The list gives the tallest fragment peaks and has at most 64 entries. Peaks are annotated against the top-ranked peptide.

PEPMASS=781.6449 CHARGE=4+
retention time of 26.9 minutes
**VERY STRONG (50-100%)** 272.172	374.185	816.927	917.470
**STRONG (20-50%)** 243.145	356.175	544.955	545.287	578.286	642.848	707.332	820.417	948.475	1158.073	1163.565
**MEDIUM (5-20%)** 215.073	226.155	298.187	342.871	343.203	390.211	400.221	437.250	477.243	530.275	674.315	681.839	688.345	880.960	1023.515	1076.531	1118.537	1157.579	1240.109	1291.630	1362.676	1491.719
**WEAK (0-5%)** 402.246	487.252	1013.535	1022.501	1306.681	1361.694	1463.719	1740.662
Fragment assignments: 272.17 is y2+ | 530.28 is y10++ | 642.85 is y12++ | 816.93 is y16++ | 544.96 is y16+++ | 880.96 is y18++ | 1023.52 is y21++ | 1157.58 is y25++ | 917.47 is y30+++ | 243.15 is b3+ | 374.19 is b4+ | 1491.72 is b18+ | 356.18 is b4-H2O+ | 1463.72 is a18+ | 226.16 is PK internal | 437.25 is PGGPK internal | 545.29 is y16+++ isotope | 1158.07 is y25++ isotope
Peptide: GGKMPGGPKPGGGPGMGAPGGHPKPPHRGGGEPR - 0.90
Mods: none; Elemental formula: C133H211N47O37S2; Monoisotopic mass: 3122.5515 Da; Share of listed intensity explained: 64%; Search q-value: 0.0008; From protein: Splicing factor, proline- and glutamine-rich (Sfpq, Q8VIJ6); Position in protein: 201-234; Observed mass: 3122.550 Da; Residues whose order the peaks leave open: G1-K3, P5-K9, P10-G13, P14-M16, G17-A18, P19-H22, P23-K24, P25-E32, P33-R34

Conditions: Organism(s): Mus musculus. Sample details: material: nuclear extract; extract: GFP-trap immunoprecipitate. Proteolytic enzyme: trypsin. The fragmentation method was HCD, and the measurements were made on Q Exactive HF-X.